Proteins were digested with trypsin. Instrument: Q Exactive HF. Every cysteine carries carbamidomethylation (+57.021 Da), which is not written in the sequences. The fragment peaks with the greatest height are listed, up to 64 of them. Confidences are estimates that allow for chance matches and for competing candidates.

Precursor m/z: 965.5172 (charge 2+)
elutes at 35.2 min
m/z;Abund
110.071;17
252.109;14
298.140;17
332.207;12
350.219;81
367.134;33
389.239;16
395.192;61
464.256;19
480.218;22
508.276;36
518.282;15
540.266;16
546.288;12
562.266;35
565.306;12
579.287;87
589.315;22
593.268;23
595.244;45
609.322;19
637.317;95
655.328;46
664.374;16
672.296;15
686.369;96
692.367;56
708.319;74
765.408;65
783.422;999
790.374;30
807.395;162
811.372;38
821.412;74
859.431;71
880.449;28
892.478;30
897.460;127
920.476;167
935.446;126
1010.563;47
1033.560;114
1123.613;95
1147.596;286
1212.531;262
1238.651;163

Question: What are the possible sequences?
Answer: VLHNDIDLLNPPAELEK
ID confidence: 0.99

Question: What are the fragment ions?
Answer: immonium H 110.071; int(HN) 252.109; int(PAE) 298.140; b3-18 332.207; b3 350.219; int(HND) 367.134; y3 389.239; int(PPAE) 395.192; b4 464.256; int(LHND) 480.218; b9-18^2 508.276; y4 518.282; int(PAELE) 540.266; b5-17 562.266; b10-18^2 565.306; b5 579.287; y5 589.315; int(PPAELE) 637.317; a6 664.374; y6 686.369; b6 692.367; y7-18 765.408; y7 783.422; b7-17 790.374; b7 807.395; y15^2 859.431; y8-17 880.449; b16^2 892.478; y8 897.460; b8 920.476; y9 1010.563; b9 1033.560; y10 1123.613; b10 1147.596; y11 1238.651

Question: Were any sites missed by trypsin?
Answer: None were missed.

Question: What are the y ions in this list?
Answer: y3, y4, y5, y6, y7, y8, y9, y10, y11 and y15.

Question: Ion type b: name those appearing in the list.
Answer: b3, b4, b5, b6, b7, b8, b9, b10 and b16.